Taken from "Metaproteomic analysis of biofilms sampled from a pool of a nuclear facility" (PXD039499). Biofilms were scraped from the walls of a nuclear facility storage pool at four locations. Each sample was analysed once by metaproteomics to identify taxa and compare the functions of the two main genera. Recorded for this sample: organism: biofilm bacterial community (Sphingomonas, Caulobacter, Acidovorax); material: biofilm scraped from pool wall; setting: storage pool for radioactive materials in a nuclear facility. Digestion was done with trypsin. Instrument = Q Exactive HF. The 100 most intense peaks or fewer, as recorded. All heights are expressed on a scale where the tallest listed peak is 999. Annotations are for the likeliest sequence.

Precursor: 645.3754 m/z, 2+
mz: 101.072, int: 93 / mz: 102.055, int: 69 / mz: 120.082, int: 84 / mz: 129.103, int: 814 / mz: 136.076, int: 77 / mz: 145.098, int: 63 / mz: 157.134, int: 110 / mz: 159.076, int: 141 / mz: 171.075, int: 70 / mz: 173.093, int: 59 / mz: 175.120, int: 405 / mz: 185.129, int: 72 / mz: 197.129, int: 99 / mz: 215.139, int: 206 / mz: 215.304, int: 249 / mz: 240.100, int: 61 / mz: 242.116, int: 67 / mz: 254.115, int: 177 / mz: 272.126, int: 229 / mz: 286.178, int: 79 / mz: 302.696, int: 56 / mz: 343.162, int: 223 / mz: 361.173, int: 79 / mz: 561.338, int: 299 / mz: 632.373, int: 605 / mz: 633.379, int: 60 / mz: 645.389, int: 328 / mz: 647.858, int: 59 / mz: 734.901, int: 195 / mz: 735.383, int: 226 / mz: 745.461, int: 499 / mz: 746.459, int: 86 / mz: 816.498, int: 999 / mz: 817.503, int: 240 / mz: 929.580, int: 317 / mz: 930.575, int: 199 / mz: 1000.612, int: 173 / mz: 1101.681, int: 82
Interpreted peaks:
m/z 145.098: int TA-CO
m/z 157.134: int AL-CO
m/z 171.075: b2-H2O
m/z 173.093: int TA
m/z 175.120: y1
m/z 185.129: int AL
m/z 197.129: int TL-H2O
m/z 215.139: int TL
m/z 272.126: b3-H2O
m/z 286.178: int TAL
m/z 343.162: b4-H2O
m/z 361.173: b4
m/z 561.338: y5
m/z 632.373: y6
m/z 633.379: y6+i
m/z 745.461: y7
m/z 746.459: y7+i
m/z 816.498: y8
m/z 817.503: y8+i
m/z 929.580: y9
m/z 930.575: y9+i
m/z 1000.612: y10
m/z 1101.681: y11
Plausible peptides: {"STTALALATTLAR": 0.99}
Calculated monoisotopic mass: 1288.7351 Da
Mass error: +0.9 ppm
Intensity explained: 66%
Bond coverage: 8 of 12
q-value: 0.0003